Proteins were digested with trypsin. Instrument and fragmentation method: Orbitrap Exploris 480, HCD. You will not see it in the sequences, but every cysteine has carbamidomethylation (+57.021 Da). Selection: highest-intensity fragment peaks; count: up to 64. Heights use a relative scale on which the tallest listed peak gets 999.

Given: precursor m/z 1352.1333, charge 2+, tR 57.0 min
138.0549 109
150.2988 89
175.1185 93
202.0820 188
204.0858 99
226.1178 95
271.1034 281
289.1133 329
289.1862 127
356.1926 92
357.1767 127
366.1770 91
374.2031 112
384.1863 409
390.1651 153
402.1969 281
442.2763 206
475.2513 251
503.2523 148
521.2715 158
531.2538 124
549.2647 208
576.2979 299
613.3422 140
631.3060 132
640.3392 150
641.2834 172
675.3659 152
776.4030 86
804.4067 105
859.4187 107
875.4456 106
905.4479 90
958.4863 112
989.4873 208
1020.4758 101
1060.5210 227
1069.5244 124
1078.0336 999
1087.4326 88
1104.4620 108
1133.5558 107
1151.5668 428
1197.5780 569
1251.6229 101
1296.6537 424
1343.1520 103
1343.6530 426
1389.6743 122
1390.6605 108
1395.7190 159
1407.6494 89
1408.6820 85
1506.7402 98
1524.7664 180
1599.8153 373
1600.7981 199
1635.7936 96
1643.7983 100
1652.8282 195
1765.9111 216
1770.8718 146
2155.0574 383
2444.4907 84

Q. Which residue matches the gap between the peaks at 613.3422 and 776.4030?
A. Peak-to-peak difference 163.0608; matches tyrosine (Y), residue mass 163.0633.

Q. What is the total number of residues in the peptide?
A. 25 residues.

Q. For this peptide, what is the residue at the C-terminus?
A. R, that is, arginine.

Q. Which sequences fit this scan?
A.
1) PGAQATDEYGNPIQQLDEYGNPIGR [firm, 99%]

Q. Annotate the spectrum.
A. 175.1185 y_1 | 226.1178 b_3 | 442.2763 y_4 | 613.3422 y_6 | 641.2834 b_7 | 776.4030 y_7 | 905.4479 y_8 | 1020.4758 y_9 | 1087.4326 b_11-NH3 | 1104.4620 b_11 | 1133.5558 y_10 | 1389.6743 y_12 | 1599.8153 y_14 | 1770.8718 y_16